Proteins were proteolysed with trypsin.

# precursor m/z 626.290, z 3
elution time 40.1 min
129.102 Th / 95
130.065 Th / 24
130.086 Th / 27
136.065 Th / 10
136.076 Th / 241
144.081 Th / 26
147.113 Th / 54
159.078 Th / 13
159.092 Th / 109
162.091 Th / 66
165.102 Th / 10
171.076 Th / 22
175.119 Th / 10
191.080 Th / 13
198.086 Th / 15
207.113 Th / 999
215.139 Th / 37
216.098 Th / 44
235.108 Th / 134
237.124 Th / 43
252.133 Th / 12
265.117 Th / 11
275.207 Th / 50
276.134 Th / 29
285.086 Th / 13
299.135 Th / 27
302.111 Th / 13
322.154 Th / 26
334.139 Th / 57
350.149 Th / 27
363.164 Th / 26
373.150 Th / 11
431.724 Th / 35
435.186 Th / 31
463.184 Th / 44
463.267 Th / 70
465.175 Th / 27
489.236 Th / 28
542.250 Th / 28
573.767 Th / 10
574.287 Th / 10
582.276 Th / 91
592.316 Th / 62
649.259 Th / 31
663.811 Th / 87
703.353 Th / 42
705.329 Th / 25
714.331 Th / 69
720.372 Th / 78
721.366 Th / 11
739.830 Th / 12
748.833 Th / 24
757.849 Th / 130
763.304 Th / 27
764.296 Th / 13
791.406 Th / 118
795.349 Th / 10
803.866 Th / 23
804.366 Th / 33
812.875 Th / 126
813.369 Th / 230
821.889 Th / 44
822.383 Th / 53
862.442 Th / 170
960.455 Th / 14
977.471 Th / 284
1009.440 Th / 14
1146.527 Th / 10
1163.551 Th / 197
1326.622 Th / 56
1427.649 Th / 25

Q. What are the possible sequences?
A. SFQSTYWDAAQEGMKK (prob. 99%)

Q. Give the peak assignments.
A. y1-H2O (129.10) | y1-NH3 (130.09) | imm Y (136.08) | y1 (147.11) | imm W (159.09) | internal-QS-H2O (198.09) | a2 (207.11) | internal-QS (216.10) | b2 (235.11) | internal-TY-CO (237.12) | internal-TY (265.12) | y2 (275.21) | internal-FQ (276.13) | internal-WD (302.11) | internal-YW-CO (322.15) | internal-YW (350.15) | b3 (363.16) | internal-WDA (373.15) | y8++ (431.72) | y4 (463.27) | internal-YWD (465.18) | y9++ (489.24) | y10-NH3++ (573.77) | y10++ (582.28) | y5 (592.32) | y11++ (663.81) | y6-NH3 (703.35) | y12-H2O++ (705.33) | y12++ (714.33) | y6 (720.37) | y13-H2O++ (748.83) | y13++ (757.85) | y7 (791.41) | y14-H2O++ (812.88) | y14-NH3++ (813.37) | y14++ (821.89) | y8 (862.44) | y9-NH3 (960.46) | y9 (977.47) | y10-NH3 (1146.53) | y10 (1163.55) | y11 (1326.62) | y12 (1427.65)

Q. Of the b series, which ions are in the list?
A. b2 and b3.